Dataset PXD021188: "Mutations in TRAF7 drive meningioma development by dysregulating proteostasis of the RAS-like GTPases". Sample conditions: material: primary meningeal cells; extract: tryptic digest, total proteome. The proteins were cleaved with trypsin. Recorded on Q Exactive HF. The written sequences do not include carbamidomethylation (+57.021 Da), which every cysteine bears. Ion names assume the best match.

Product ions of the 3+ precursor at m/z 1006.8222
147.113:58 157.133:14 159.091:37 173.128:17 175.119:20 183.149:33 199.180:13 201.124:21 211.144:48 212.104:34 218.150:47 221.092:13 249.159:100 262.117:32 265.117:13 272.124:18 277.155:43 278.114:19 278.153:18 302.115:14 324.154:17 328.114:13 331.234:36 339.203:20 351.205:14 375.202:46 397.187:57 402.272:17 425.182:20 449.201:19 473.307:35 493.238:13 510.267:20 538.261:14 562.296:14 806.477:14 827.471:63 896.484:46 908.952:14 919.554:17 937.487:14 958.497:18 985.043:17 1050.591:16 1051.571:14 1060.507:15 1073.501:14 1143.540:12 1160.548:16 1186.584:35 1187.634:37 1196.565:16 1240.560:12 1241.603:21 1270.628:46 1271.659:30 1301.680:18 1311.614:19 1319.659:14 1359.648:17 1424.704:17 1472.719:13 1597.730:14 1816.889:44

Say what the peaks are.
mz,ion
249.159,a2
147.113,y1
218.150,y2
1816.889,y17
277.155,b2
159.091,W immonium
331.234,y3
473.307,y5
262.117,int GGF
201.124,y2-17
425.182,int YGGF
510.267,a5
278.114,int YGG
1301.680,y12
958.497,y18^2+
402.272,y4
919.554,y9
1050.591,y10
806.477,y8
908.952,y17^2+
538.261,b5

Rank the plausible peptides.
LYGGFYTDWVSGGQWNHMLGYLAALAK - 99%